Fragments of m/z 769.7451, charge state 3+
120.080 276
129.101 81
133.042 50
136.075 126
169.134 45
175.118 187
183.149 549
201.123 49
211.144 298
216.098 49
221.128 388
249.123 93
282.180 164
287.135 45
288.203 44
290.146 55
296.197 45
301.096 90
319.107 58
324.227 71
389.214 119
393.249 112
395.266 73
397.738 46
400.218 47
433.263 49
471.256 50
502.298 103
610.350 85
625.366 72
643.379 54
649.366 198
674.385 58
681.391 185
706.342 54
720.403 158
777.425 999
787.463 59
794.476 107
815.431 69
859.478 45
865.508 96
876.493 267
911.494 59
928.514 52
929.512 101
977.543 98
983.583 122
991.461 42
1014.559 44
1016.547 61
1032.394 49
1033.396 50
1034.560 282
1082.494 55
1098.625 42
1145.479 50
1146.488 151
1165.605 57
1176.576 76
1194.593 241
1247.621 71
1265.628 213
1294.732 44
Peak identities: y1 = 175.118, y2 = 290.146, y3 = 389.214, y4 = 502.298, y5 = 649.366, y6 = 720.403, y7 = 777.425, y8 = 876.493, y9 = 977.543, y10 = 1034.560, y11 = 1194.593, y12 = 1265.628, b2 = 249.123, b6 = 643.379, b9 = 929.512, y10-H2O = 1016.547, y11-H2O = 1176.576, y12-H2O = 1247.621, b6-H2O = 625.366, b9-H2O = 911.494, a2 = 221.128, PI-CO internal = 183.149, LS internal = 201.123, PI internal = 211.144, SQ internal = 216.098, PIA internal = 282.180, SQA internal = 287.135, C[Carbamidomethyl]GT-H2O internal = 301.096, C[Carbamidomethyl]GT internal = 319.107, PIAL internal = 395.266, ALSQ internal = 400.218, imm F = 120.080, imm C(cam) = 133.042
Proposed peptide: TFPIALSQALAC[Carbamidomethyl]GTVGAFLVDR
ID confidence: 99%
PTMs: carbamidomethylation on C12; Chemical formula: C104H167N27O30S; Calculated monoisotopic mass: 2306.2093 Da; Precursor error: +1.8 ppm; Cleavages seen: 15 of 21; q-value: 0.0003; Protein: Phosphate transporter (KIW84_043429, A0A9D5AUP7); Location: 379-400; Organism: Pisum sativum

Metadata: The sample comes from Lathyrus oleraceus. The sample: material: chloroplast membrane fraction; extract: sucrose gradient membrane fraction, in-gel tryptic digest. Protein digestion was performed with trypsin. The spectra were recorded on Orbitrap Eclipse.